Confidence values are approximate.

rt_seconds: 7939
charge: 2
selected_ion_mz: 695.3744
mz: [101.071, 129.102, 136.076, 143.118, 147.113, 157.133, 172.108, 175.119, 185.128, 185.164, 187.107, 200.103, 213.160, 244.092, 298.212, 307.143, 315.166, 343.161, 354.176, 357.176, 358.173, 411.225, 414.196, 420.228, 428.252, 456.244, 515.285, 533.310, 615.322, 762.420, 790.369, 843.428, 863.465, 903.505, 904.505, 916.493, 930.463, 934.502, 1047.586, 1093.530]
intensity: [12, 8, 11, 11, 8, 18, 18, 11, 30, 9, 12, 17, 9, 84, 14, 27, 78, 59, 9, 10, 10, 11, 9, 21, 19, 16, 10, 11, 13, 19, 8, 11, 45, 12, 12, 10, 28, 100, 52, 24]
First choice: AGDVIATTQILC[+57.0215]K
Estimated probability: 0.99
Molecular formula: C59H104N16O20S
Theoretical neutral mass: 1388.7334 Da
Precursor mass error: +0.6 ppm
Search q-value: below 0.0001
Measured neutral mass: 1388.734 Da
Order not fixed by the main ion series: A1-D3, T8-Q9
Annotated peaks: 101.07 (a2), 129.10 (y1-H2O), 147.11 (y1), 157.13 (IA-CO internal), 185.13 (IA internal), 185.16 (VI-CO internal), 213.16 (VI internal), 244.09 (b3), 307.14 (y2), 315.17 (a4), 343.16 (b4), 420.23 (y3), 428.25 (a5), 456.24 (b5), 533.31 (y4), 762.42 (y6), 863.47 (y7), 916.49 (y8-H2O), 934.50 (y8), 1047.59 (y9)

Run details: Recorded for this sample: organism: Synechococcus; treatment: cyanophage infection. The sample was digested using trypsin. Instrument used: Q Exactive. Fragmentation used: HCD.